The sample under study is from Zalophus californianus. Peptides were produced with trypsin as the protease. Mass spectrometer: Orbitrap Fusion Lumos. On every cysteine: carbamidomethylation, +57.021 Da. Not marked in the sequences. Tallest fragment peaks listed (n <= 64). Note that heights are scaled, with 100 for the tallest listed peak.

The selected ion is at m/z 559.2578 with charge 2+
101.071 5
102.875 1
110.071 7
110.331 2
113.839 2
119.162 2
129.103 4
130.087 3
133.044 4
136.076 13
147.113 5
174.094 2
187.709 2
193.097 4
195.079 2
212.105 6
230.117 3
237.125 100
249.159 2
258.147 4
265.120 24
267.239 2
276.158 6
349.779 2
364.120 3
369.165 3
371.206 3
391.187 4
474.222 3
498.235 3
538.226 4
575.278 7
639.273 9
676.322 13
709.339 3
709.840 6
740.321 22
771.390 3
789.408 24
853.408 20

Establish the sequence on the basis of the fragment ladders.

With m/z 559.2578 and charge 2+, the precursor has a neutral mass of 1116.501 Da.

From the C-terminus, the y series, with water plus one proton (19.018) as its origin:
y1 147.113: +128.095 = K
y2 276.158: +129.045 = E
y3 391.187: +115.029 = D
y4 538.226: +147.039 = M(+15.99)
y5 639.273: +101.047 = T
y6 740.321: +101.048 = T
y7 853.408: +113.087 = L/I
From the final y ion to the whole peptide (MH+): 264.10 = a mass that would fit T + Y

The steps fix {264.10}LTTM(+15.99)DEK, where a mass stands for residues that they leave open. L stands for leucine or isoleucine, which have the same mass.

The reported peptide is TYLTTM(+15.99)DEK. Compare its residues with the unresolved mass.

TY accounts for the 264.10 gap (calc. 264.111).
Whole peptide: calculated 1116.501 Da, measured 1116.501.

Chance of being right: 99%
Assigned peaks: y1-H2O+ 129.103 | y1-NH3+ 130.087 | imm Y 136.076 | y1+ 147.113 | a2+ 237.125 | y2-H2O+ 258.147 | b2+ 265.120 | y2+ 276.158 | internal-TM(+15.99)D 364.120 | y3+ 391.187 | y4-CH4SO+ 474.222 | y4+ 538.226 | y5-CH4SO+ 575.278 | y5+ 639.273 | y6-CH4SO+ 676.322 | b6-H2O+ 709.339 | y6+ 740.321 | y7-CH4SO+ 789.408 | y7+ 853.408